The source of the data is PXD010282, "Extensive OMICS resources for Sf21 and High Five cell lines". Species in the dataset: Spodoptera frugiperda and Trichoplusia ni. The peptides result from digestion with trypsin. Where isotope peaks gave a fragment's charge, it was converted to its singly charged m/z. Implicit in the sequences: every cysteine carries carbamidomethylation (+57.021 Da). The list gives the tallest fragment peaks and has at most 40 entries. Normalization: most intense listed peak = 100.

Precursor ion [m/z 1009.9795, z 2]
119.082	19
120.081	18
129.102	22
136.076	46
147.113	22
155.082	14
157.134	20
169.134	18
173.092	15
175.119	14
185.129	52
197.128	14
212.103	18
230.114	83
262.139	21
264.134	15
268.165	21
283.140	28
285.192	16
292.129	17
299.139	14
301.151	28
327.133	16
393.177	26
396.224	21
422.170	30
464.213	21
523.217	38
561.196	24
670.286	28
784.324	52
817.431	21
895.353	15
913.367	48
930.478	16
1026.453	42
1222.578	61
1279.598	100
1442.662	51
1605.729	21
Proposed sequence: IATQYYGPVIENFTCDK
Assignment confidence: firm
Molecular formula: C91H135N21O29S
Calculated monoisotopic mass: 2017.9455 Da
Cleavages seen: 13 of 16
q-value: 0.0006
Neutral mass: 2017.944 Da
Residues the ladder does not order: I1-A2, T3-Q4, P8-V9
Labelled peaks: 120.081 = imm(F) | 129.102 = y1-H2O | 136.076 = imm(Y) | 147.113 = y1 | 155.082 = internal GP | 157.134 = a2 | 169.134 = internal PV-CO | 173.092 = internal AT | 185.129 = b2 | 197.128 = internal PV | 212.103 = internal TQ-H2O | 230.114 = internal TQ | 262.139 = y2 | 264.134 = internal QY-CO | 268.165 = b3-H2O | 283.140 = internal ATQ-H2O | 292.129 = internal QY | 299.139 = internal YY-CO | 301.151 = internal ATQ | 327.133 = internal YY | 393.177 = internal TQY | 396.224 = b4-H2O | 422.170 = y3 | 464.213 = internal ATQY | 523.217 = y4 | 670.286 = y5 | 784.324 = y6 | 895.353 = y7-H2O | 913.367 = y7 | 1026.453 = y8 | 1222.578 = y10 | 1279.598 = y11 | 1442.662 = y12 | 1605.729 = y13